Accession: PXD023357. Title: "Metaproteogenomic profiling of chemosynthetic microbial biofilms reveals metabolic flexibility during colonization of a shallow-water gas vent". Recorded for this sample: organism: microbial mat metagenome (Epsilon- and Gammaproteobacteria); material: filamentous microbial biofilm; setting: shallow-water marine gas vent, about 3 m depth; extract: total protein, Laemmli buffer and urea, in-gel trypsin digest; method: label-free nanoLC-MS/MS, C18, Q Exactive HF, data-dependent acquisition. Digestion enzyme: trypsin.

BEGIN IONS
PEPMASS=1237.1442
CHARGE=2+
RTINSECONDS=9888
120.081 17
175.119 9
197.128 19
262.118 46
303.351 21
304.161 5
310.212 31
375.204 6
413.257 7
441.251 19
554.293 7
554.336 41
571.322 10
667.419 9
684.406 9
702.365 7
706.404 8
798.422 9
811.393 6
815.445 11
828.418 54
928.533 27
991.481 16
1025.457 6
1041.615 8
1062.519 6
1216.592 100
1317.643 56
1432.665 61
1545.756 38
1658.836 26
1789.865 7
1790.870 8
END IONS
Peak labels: imm(F) = 120.081; y1+ = 175.119; internal-PV = 197.128; b2+ = 262.118; y2+ = 304.161; internal-IPV = 310.212; b3+ = 375.204; internal-PVLM = 441.251; b5-NH3+ = 554.293; internal-PVLML = 554.336; b5+ = 571.322; internal-PVLMLI = 667.419; b6+ = 684.406; b7-NH3+ = 798.422; y8-NH3+ = 811.393; b7+ = 815.445; y8+ = 828.418; b8+ = 928.533; y9+ = 991.481; b9+ = 1041.615; y10+ = 1062.519; y12+ = 1216.592; y13+ = 1317.643; y14+ = 1432.665; y15+ = 1545.756; y16+ = 1658.836; y17+ = 1789.865; y17+ isotope = 1790.870
Best hit: FNIPVLMLIDTPGAYPGLGAEER (near certain, 99%)
Elemental formula: C113H177N27O33S
Explained intensity: 93%
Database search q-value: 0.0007
Neutral mass: 2472.274 Da
Stretches of unproven order: F1-N2, P4-V5, P12-G13, P16-E21